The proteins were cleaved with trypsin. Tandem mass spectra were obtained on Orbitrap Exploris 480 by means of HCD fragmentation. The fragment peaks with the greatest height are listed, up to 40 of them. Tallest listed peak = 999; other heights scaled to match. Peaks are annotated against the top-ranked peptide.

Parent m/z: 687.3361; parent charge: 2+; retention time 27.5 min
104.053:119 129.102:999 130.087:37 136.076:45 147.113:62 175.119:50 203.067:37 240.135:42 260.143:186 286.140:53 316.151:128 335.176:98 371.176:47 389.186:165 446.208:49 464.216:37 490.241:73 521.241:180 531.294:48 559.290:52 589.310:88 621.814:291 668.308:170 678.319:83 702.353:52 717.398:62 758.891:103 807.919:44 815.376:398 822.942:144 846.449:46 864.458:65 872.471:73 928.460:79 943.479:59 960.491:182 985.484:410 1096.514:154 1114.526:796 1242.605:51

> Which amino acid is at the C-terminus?
It is lysine (K).

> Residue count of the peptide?
12 amino acid residues.

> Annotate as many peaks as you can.
immonium M at 104.053 | y1-H2O at 129.102 | y1-NH3 at 130.087 | y1 at 147.113 | b2 at 260.143 | y3 at 335.176 | b3-H2O at 371.176 | b3 at 389.186 | b4 at 446.208 | y4 at 464.216 | y5 at 521.241 | a5 at 531.294 | b5 at 559.290 | y11++ at 621.814 | y6 at 668.308 | y7 at 815.376 | y8 at 928.460 | y9 at 985.484 | b10 at 1096.514 | y10 at 1114.526

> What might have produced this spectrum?
1. MKEGIFFGEGMK, probability 0.99
Probable co-eluting peptide: SDIVKLDNTINEKVWER (3+), giving y1 at 175.119 | b2 at 203.067 | b3 at 316.151 | y3 at 490.241 | y4 at 589.310 | y6 at 846.449 | y7 at 960.491